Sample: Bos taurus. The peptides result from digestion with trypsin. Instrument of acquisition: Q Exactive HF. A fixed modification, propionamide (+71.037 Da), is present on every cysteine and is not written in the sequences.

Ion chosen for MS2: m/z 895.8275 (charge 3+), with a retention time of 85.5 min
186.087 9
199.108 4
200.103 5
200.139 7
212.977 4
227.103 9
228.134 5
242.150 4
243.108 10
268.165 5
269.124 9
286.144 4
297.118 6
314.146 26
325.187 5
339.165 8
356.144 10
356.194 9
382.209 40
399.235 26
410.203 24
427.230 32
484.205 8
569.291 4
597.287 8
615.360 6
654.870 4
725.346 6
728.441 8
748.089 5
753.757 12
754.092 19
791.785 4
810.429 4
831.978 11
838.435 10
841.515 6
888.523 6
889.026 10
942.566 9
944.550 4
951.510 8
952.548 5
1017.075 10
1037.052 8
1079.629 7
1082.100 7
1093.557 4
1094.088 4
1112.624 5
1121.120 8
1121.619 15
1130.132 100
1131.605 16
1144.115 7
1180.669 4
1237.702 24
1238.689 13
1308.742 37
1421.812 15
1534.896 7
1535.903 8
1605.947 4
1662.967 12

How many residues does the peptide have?
The peptide has 26 residues.

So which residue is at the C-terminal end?
R = arginine.

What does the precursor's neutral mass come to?
2684.461 Da, the result of (m/z minus 1.00728) times 3.

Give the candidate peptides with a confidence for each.
AGANLPEEQLGALIAGTHTLLQQALR
How sure: very strong, 99%

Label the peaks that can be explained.
186.087,internal AN
199.108,internal PE-28
200.103,b3
200.139,internal NL-28
227.103,internal PE
228.134,internal NL
242.150,internal QL
243.108,internal GAN
297.118,b4-17
314.146,b4
325.187,internal NLP
356.144,internal PEE
356.194,internal GANL
399.235,a5
410.203,b5-17
427.230,b5
484.205,internal PEEQ
597.287,internal PEEQL
615.360,y5
654.870,y12(2+)
728.441,y6
831.978,y16(2+)
841.515,y7
888.523,y17(2+)
889.026,y17(2+) 13C
942.566,y8
952.548,y18(2+)
1017.075,y19(2+)
1079.629,y9
1121.120,y21-18(2+)
1121.619,y21-17(2+)
1130.132,y21(2+)
1180.669,y10
1237.702,y11
1308.742,y12
1421.812,y13
1534.896,y14
1535.903,y14 13C
1605.947,y15
1662.967,y16

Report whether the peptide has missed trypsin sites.
The peptide contains none.

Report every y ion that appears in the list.
y5, y6, y7, y8, y9, y10, y11, y12, y13, y14, y15, y16, y17, y18, y19 and y21.

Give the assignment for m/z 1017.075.
m/z: 1017.075 | Ion: y19(2+) | Description: the last 19 residues (EQLGALIAGTHTLLQQALR), charge 2+